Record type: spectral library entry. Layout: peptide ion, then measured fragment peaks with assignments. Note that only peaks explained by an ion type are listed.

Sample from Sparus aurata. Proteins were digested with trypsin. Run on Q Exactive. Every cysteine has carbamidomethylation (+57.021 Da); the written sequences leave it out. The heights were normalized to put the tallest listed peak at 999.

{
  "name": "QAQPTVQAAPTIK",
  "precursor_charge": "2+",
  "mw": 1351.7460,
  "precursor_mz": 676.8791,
  "msms": [[101.0708,999,"a(1)"],[129.1016,438,"y(1)-H2O"],[130.0854,210,"y(1)-NH3"],[147.1119,371,"y(1)"],[172.1071,179,"a(2)"],[181.0960,150,"int PT-H2O"],[182.0912,243,"b(2)-H2O"],[183.0753,272,"b(2)-NH3"],[199.1067,172,"int PT"],[200.1017,485,"b(2)"],[201.1216,153,"int TV"],[310.1497,244,"b(3)-H2O"],[311.1327,310,"b(3)-NH3"],[328.1594,382,"b(3)"],[458.2943,570,"y(4)"],[513.3003,188,"y(10)²⁺"],[529.3309,177,"y(5)"],[600.3689,181,"y(6)"],[728.4238,251,"y(7)"],[827.4914,158,"y(8)"],[1025.5927,812,"y(10)"]]
}
Estimated confidence: very high

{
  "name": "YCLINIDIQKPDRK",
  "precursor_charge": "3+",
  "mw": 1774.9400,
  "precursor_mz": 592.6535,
  "msms": [[129.1018,307,"y(1)-H2O"],[130.0858,102,"y(1)-NH3"],[136.0751,999,"immonium Y"],[147.1121,165,"y(1)"],[199.1796,171,"int LI-CO"],[200.1385,113,"int IN-CO"],[227.1743,81,"int LI"],[228.1332,138,"int IN"],[246.1257,152,"int CL-CO"],[274.1202,95,"int CL"],[324.0996,267,"b(2)"],[341.2166,105,"int LIN"],[515.2916,265,"y(4)"],[613.8433,202,"y(10)²⁺"],[643.3879,121,"y(5)"],[670.3846,203,"y(11)²⁺"],[726.9267,183,"y(12)²⁺"],[771.4453,134,"y(6)"],[806.9426,96,"y(13)²⁺"],[884.5286,107,"y(7)"],[999.5530,177,"y(8)"],[1226.6790,102,"y(10)"]]
}
Estimated confidence: high